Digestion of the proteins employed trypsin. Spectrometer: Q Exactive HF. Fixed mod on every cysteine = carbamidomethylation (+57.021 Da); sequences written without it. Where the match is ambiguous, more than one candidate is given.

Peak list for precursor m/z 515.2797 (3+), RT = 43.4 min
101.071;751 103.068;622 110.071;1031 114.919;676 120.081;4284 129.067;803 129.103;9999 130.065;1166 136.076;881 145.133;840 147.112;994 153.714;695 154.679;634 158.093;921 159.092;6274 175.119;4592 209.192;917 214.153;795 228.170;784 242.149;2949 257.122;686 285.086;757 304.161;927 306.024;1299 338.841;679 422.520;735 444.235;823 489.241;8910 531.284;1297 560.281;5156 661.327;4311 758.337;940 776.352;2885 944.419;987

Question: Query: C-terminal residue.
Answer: Arginine (R).

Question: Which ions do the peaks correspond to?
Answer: 175.12 (y1), 304.16 (y2), 489.24 (y4), 560.28 (y5), 661.33 (y6), 776.35 (y7), 228.17 (b2), 158.09 (y1-NH3), 758.34 (y7-H2O), 944.42 (y8-H2O), 129.07 (internal AG), 214.15 (internal LQ-CO), 242.15 (internal LQ), 257.12 (internal AGQ), 101.07 (imm Q), 159.09 (imm W)

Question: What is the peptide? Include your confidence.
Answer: VKLQIWDTAGQER
Confidence: 90%
Could also be: IKLQVWDTAGQER - 5%
The fragments do not clearly separate these candidates.